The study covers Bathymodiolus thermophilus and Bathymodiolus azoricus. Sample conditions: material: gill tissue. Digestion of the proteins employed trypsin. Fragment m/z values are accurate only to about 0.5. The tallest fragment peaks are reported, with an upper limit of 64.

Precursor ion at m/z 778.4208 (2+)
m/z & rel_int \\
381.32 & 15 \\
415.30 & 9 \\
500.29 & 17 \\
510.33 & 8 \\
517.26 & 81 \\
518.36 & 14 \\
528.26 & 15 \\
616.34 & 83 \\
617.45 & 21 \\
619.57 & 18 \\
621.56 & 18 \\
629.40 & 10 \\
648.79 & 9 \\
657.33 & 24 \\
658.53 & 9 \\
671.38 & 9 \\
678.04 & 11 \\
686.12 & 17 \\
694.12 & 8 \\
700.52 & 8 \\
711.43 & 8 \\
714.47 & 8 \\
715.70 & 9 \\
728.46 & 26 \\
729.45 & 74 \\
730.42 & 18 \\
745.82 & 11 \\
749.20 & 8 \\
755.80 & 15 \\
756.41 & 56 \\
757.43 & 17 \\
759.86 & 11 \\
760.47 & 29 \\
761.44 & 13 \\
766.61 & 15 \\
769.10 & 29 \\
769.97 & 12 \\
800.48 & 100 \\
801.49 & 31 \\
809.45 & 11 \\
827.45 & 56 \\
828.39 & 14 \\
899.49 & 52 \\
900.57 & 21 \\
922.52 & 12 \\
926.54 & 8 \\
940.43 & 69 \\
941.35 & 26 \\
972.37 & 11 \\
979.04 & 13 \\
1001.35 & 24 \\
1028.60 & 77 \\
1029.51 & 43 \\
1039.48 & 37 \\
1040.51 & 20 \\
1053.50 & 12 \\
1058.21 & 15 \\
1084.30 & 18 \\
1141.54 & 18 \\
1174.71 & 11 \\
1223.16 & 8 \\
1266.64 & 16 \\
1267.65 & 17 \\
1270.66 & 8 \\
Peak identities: 517.26 -> y4, 616.34 -> y5, 729.45 -> y6, 800.48 -> y7, 899.49 -> y8, 1028.60 -> y9, 1141.54 -> y10, 1270.66 -> y11, 415.30 -> b4, 528.26 -> b5, 657.33 -> b6, 756.41 -> b7, 827.45 -> b8, 940.43 -> b9, 1039.48 -> b10, 1266.64 -> b12, 711.43 -> y6-H2O, 510.33 -> b5-H2O, 809.45 -> b8-H2O, 922.52 -> b9-H2O, 629.40 -> a6, 500.29 -> a5 or y4-NH3, 518.36 -> y4 isotope, 617.45 -> y5 isotope, 730.42 -> y6 isotope, 757.43 -> b7 isotope, 801.49 -> y7 isotope, 828.39 -> b8 isotope, 900.57 -> y8 isotope, 941.35 -> b9 isotope, 1029.51 -> y9 isotope, 1040.51 -> b10 isotope
Interpretation: VADEIEVAIVNIDR - 55%; VGEEIEVAIVNIDR - 35%
Another sequence also explains some of the peaks.
Observed mass: 1554.827 Da